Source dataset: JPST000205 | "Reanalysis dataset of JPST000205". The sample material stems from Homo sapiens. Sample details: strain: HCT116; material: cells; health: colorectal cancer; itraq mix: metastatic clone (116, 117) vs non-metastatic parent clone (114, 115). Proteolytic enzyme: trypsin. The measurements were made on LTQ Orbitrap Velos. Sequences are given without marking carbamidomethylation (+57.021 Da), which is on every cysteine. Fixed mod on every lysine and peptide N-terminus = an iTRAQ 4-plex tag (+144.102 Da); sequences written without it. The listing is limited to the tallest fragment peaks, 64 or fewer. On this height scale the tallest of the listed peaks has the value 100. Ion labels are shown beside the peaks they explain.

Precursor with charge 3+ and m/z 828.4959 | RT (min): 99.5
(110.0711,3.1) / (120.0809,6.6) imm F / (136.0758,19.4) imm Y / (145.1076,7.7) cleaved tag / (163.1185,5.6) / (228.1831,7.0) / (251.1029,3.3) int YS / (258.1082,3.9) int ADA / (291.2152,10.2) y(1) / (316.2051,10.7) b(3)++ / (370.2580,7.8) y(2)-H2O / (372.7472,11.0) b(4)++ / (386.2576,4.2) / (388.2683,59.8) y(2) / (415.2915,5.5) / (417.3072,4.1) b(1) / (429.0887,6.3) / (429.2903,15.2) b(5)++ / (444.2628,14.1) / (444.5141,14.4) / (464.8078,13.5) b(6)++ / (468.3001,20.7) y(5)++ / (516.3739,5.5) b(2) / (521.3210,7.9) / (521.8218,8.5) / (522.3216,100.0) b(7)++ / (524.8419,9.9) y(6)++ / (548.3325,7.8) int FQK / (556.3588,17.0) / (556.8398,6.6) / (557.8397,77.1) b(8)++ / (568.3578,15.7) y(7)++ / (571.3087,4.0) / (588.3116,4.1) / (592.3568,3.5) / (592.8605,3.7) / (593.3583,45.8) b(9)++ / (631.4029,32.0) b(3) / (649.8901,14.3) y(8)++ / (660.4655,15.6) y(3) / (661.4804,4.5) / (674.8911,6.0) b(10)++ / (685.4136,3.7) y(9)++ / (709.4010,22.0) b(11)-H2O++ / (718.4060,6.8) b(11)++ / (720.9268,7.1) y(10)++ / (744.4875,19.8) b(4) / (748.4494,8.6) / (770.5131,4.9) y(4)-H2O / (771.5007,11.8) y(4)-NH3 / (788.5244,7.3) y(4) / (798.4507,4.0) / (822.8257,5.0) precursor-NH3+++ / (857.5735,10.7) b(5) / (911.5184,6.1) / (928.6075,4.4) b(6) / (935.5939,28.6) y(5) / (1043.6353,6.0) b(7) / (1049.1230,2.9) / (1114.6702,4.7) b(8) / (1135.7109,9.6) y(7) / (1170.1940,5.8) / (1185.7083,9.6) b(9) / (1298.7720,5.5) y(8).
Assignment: KVDIIADAAYSIFQKPK (prob. 99%)
Modifications: only the fixed ones
Molecular formula: C105[13C]12H191N25[15N]4O29
Calculated mass: 2482.4647 Da
Mass error: +0.5 ppm
Bond coverage: 16 of 16
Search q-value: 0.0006
Source protein: Hydroxysteroid dehydrogenase-like protein 2 (HSDL2, Q6YN16)
Protein's organism: Homo sapiens
Residues the ladder does not order: none